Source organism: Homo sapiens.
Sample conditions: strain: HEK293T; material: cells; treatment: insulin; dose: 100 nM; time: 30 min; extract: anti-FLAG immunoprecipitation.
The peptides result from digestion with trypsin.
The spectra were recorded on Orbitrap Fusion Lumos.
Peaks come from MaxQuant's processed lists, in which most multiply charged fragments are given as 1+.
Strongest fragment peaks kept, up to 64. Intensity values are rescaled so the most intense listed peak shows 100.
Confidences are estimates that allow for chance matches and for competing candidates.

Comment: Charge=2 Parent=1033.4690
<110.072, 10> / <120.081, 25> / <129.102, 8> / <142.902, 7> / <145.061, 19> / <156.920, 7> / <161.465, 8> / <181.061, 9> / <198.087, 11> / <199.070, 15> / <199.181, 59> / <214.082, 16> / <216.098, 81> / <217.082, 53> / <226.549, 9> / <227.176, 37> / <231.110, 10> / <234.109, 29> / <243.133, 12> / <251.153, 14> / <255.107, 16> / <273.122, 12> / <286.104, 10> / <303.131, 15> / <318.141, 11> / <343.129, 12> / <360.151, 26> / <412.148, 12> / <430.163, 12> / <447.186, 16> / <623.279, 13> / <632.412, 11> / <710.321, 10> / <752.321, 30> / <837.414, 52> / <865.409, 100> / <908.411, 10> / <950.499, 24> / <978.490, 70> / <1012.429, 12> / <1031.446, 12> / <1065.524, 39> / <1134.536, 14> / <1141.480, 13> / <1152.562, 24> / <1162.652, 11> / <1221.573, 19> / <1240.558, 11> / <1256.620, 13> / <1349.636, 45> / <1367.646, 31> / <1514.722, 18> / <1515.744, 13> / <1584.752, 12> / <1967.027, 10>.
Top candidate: LLEGEDAHLSSSQFSSGSQS
Probability: 0.90
Elemental formula: C85H132N24O36 | Theoretical neutral mass: 2064.9236 Da | Matched intensity: 73% | Protein: Keratin, type I cytoskeletal 14 (KRT14, P02533) | Protein's organism: Homo sapiens | Observed mass: 2064.923 Da
Marked peaks: imm. H (110.072), imm. F (120.081), int. SG (145.061), a2 (199.181), y2-H2O (216.098), y2-NH3 (217.082), b2 (227.176), y2 (234.109), int. LE (243.133), int. HL (251.153), int. GSQ-H2O (255.107), int. GSQ (273.122), y3-H2O (303.131), y4-H2O (360.151), y5-H2O (447.186), a8 (837.414), b8 (865.409), b18-NH3^2 (908.411), a9 (950.499), b9 (978.490), b10 (1065.524), b11-H2O (1134.536), b11 (1152.562), b12-H2O (1221.573), b13-H2O (1349.636), b13 (1367.646), b14 (1514.722)